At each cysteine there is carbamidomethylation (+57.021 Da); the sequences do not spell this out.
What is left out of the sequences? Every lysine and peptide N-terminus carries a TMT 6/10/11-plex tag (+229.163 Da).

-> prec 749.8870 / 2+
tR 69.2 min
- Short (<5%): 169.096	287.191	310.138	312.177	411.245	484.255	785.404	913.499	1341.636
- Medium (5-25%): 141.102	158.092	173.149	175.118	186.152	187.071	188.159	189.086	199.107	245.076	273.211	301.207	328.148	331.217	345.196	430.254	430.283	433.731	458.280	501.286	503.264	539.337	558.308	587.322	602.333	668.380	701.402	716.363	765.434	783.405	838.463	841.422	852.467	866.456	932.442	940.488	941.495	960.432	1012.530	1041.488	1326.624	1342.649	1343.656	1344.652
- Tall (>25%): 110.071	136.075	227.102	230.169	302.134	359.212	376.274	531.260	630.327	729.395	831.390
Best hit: EVEEDEYK
Probability: 0.99
Could also be: nothing close
Molecular formula: C60[13C]8H105N11[15N]2O24
Mass error: -0.7 ppm
Explained intensity: 39%
Bonds covered: 7 of 7
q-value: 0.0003
Protein's organism: Homo sapiens
Stretches of unproven order: none
Matched peaks:
- 136.075: Imm-Y
- 230.169: whole tag
- 331.217: a1
- 359.212: b1
- 376.274: y1
- 430.283: a2
- 458.280: b2
- 539.337: y2
- 587.322: b3
- 668.380: y3
- 716.363: b4
- 783.405: y4
- 831.390: b5
- 932.442: a6
- 960.432: b6
- 1041.488: y6

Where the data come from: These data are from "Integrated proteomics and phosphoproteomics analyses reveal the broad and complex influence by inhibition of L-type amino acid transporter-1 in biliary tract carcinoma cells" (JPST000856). The specimen is from Homo sapiens. The sample was digested using trypsin. MS instrument: Q Exactive.